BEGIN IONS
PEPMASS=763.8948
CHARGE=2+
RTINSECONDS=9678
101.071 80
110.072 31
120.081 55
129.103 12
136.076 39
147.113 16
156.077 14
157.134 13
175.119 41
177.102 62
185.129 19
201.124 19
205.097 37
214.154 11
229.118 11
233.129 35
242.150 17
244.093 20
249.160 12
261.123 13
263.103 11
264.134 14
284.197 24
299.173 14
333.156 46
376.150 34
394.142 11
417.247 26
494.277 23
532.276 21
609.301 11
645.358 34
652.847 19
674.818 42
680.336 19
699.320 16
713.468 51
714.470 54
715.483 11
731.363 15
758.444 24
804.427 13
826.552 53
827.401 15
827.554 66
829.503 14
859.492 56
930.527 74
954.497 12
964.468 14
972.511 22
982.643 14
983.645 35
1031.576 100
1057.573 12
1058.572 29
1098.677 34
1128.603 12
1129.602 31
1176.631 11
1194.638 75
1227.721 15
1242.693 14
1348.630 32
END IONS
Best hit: GFQYTATLLDLER 99%
Mods: none
Mass error: -1.7 ppm
Intensity explained: 44%
Bond coverage: 10 of 12
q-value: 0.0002
Protein: E3 ubiquitin-protein ligase MYCBP2 (MYCBP2, A0A8V0X3S6)
Position in protein: 1440-1452
Measured neutral mass: 1525.775 Da
Order taken from the database: G1-F2, L11-E12
Fragment annotation:
- imm(Q), 101.071
- imm(F), 120.081
- imm(Y), 136.076
- y1+, 175.119
- a2+, 177.102
- b2+, 205.097
- b3+, 333.156
- y3+, 417.247
- y4+, 532.276
- y5+, 645.358
- y11-H2O++, 652.847
- y6+, 758.444
- y7+, 859.492
- y8+, 930.527
- y9+, 1031.576
- y10-H2O+, 1176.631
- y10+, 1194.638
Likely co-fragmented peptide: SSPYDFMLPSEAHFADYVGR, charge 3, m/z 763.68; its peaks: y4+ 494.277, y5+ 609.301, y6+ 680.336, y8+ 964.468, y12+ 1348.630

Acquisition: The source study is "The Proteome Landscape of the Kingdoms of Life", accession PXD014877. The sample: organism: Gallus gallus; fraction: high-pH fraction 7. The sample was digested using trypsin. Note that the data were acquired on Q Exactive with HCD fragmentation.